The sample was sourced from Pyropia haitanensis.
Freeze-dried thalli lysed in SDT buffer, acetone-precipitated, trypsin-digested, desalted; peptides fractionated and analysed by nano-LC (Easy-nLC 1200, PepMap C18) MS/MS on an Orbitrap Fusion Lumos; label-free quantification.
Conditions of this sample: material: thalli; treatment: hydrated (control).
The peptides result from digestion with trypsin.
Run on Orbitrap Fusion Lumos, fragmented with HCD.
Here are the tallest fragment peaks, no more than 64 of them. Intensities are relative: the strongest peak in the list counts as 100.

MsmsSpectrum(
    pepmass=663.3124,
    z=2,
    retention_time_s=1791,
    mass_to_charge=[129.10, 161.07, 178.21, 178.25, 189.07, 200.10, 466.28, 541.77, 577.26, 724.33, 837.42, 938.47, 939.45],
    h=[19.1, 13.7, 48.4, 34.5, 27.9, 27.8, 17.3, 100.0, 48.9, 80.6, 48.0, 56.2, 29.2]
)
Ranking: {"GMAQTIFSGDGNK": "90%"}
Mods: none; Monoisotopic mass: 1324.6082 Da; Mass error: +1.6 ppm; Bond coverage: 5 of 12; Protein match: Uncharacterized protein (I4F81_010250, A0ACC3CC44); Residues: 145-157; Measured neutral mass: 1324.610 Da
What each peak is: 577.26: y6, 724.33: y7, 837.42: y8, 938.47: y9, 189.07: b2, 129.10: y1-H2O, 161.07: a2, 200.10: int. AQ